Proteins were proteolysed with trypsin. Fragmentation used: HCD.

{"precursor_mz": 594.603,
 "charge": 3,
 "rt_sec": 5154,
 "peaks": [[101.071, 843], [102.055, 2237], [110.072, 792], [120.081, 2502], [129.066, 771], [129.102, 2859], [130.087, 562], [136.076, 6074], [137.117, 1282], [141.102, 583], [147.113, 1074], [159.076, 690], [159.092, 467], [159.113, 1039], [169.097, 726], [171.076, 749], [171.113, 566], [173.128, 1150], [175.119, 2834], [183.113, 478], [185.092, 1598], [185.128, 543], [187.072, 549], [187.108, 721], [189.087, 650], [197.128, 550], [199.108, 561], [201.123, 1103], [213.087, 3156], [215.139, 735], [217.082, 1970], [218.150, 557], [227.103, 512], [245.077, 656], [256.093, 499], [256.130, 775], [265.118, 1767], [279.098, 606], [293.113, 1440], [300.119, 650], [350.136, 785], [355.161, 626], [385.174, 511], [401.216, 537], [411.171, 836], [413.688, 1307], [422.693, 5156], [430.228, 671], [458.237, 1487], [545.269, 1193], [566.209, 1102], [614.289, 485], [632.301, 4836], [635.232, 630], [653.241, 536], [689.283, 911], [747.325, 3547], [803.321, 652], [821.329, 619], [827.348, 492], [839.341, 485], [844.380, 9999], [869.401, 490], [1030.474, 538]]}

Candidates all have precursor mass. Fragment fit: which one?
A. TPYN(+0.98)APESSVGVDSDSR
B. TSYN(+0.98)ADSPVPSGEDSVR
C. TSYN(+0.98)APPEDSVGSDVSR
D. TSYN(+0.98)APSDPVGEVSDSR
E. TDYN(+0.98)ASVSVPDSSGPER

Best fit: E
Ion types: b and y; matched: 2 for A, 3 for B, 2 for C, 2 for D and 13 for E.

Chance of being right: 0.99
Ion assignments: imm(E) 102.055, imm(Y) 136.076, AS internal 159.076, SV-CO internal 159.113, SV-H2O internal 169.097, y1 175.119, PD-CO internal 185.092, N(+0.98)A internal 187.072, SV internal 187.108, a2 189.087, VP internal 197.128, PE-CO internal 199.108, PD internal 213.087, b2 217.082, PE internal 227.103, DY internal 279.098, PDS internal 300.119, YN(+0.98)A internal 350.136, y3 401.216, y8-H2O^2 413.688, y8^2 422.693, y4 458.237, y5 545.269, b5 566.209, y6-H2O 614.289, y6 632.301, b6-H2O 635.232, b6 653.241, y7 747.325, b8-H2O 821.329, y8-NH3 827.348, b8 839.341, y8 844.380, y10 1030.474